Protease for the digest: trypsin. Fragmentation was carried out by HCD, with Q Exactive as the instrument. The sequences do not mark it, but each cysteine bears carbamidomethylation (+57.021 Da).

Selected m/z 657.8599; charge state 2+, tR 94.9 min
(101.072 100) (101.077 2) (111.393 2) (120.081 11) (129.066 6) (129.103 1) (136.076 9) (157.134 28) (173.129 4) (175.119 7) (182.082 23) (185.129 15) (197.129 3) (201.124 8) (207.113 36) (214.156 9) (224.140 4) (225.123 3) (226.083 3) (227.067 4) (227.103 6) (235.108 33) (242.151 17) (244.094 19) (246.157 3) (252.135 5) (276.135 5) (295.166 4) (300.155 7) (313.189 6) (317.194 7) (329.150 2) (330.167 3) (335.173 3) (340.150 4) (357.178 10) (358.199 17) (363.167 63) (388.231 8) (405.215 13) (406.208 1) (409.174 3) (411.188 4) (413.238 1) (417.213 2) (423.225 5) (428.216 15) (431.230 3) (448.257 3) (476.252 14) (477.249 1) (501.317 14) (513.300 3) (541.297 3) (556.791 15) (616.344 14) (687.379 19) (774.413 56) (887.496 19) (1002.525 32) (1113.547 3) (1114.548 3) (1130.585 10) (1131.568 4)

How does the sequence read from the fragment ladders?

The precursor is at m/z 657.8599, its charge is 2+, and its neutral mass is 1313.705 Da.

Start at 19.018 (water plus a proton) and follow the y series from the C-terminus:
y1 175.119: +156.101 = R
y2 246.157: +71.038 = A
y3 317.194: +71.037 = A
y4 388.231: +71.037 = A
y5 501.317: +113.086 = L/I
y6 616.344: +115.027 = D
y7 687.379: +71.035 = A
y8 774.413: +87.034 = S
y9 887.496: +113.083 = L/I
y10 1002.525: +115.029 = D
y11 1130.585: +128.060 = Q
The whole peptide (MH+) lies 184.13 above the last y ion, matching a gap consistent with A + L/I

The b series is read from the N-terminus and starts from a proton (1.007):
b2 185.129: +184.122 = a gap consistent with A + L/I
b3 313.189: +128.060 = Q
b4 428.216: +115.027 = D
b5 541.297: +113.081 = L/I

That gives <184.122>QDLSADLAAAR; these steps do not settle the rest. Leu and Ile weigh the same, so both are written L.

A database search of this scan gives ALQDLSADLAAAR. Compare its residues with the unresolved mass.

The gap of 184.122 is AL, calculated 184.121.
Calculated mass 1313.694 Da; observed 1313.705 Da.

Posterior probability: 99%
Explained peaks: y1 = 175.119, y2 = 246.157, y3 = 317.194, y4 = 388.231, y5 = 501.317, y6 = 616.344, y7 = 687.379, y8 = 774.413, y9 = 887.496, y10 = 1002.525, y11 = 1130.585, b2 = 185.129, b3 = 313.189, b4 = 428.216, b5 = 541.297, y11-17 = 1113.547, y11-18(2+) = 556.791, b4-17 = 411.188, a2 = 157.134, ADL internal = 300.155, LQD internal = 357.178, Q immonium = 101.072, y11-17 M+1 = 1114.548